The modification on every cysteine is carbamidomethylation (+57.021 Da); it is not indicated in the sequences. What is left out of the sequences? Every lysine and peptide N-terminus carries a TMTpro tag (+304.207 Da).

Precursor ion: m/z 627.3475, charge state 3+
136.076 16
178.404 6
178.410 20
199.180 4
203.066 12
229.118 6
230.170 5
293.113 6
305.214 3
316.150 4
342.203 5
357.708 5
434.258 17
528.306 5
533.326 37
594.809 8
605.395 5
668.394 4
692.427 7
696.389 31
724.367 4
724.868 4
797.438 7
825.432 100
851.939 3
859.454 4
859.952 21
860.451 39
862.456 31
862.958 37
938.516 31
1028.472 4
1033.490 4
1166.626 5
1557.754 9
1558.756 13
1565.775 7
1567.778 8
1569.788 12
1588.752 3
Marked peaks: 605.395 [y3], 692.427 [y4], 528.306 [y7(2+)], 434.258 [b1], 533.326 [b2], 696.389 [b3], 825.432 [b4], 938.516 [b5], 1166.626 [y8-H2O], 668.394 [a3], 797.438 [a4], 293.113 [internal-YE], 136.076 [imm(Y)], 305.214 [tag ion]
Top hit: EVYELLDSPGK with a sodium ion in place of a proton (+21.982 Da); the site is not settled
Estimated probability: 90%
Alternatives: none
Protein match: Bifunctional phosphoribosylaminoimidazole carboxylase/phosphoribosylaminoimidazole succinocarboxamide synthetase (PAICS, P22234) | Location: 20-30 | Taxon: Homo sapiens | Precursor neutral mass: 1879.021 Da

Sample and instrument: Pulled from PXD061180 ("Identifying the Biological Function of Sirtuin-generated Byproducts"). The origin of the sample is Homo sapiens. Sample conditions: strain: HCT116; material: cell lysate; extract: soluble fraction after 48-58 °C heat gradient; multiplexed treatments: water control, O-acetyl-ADP-ribose, ADP-ribose, nicotinamide, NAD, AMP (1 mM each). Digestion protease: trypsin. MS instrument: Orbitrap Fusion Lumos | fragmentation: HCD.